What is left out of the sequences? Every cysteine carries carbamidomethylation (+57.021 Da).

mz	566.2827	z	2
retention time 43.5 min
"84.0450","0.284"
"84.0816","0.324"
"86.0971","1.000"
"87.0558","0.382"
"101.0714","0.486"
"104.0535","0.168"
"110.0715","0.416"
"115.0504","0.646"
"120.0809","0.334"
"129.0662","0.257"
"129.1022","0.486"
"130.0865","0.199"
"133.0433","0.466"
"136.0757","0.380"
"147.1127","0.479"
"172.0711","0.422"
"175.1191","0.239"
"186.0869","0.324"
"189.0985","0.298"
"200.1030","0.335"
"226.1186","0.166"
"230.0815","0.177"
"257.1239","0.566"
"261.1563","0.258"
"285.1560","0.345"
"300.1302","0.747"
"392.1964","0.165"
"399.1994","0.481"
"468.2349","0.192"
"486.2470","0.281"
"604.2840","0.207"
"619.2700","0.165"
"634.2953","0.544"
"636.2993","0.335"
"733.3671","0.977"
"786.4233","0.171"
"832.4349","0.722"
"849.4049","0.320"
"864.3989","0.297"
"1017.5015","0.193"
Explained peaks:
ion	m/z
Q-NH3 immonium	84.05
K-NH3 immonium	84.08
a1	87.06
Q immonium	101.07
M immonium	104.05
b1	115.05
y1-H2O	129.10
y1-NH3	130.09
y1	147.11
b2	172.07
int GQ	186.09
y2	261.16
int GQV	285.16
b3	300.13
y3	392.20
b4	399.20
y5	634.30
y6	733.37
y7	832.43
Candidate peptides:
* [Carbamyl]-AGQVVNQMNK - very strong
Modifications: carbamylation on the N-terminus
Calculated monoisotopic mass: 1130.5502 Da
Precursor mass error: +0.5 ppm
Matched intensity: 55%
Bonds covered: 8 of 9
Protein: BMP-2-inducible protein kinase (BMP2K, Q9NSY1)
Organism: Homo sapiens
Precursor neutral mass: 1130.551 Da

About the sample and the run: The origin of the sample is Homo sapiens. Experimental condition: strain: U2OS; extract: His10-SUMO-2 conjugate purification (denaturing). Enzyme used for proteolysis: trypsin. Fragmentation type: HCD.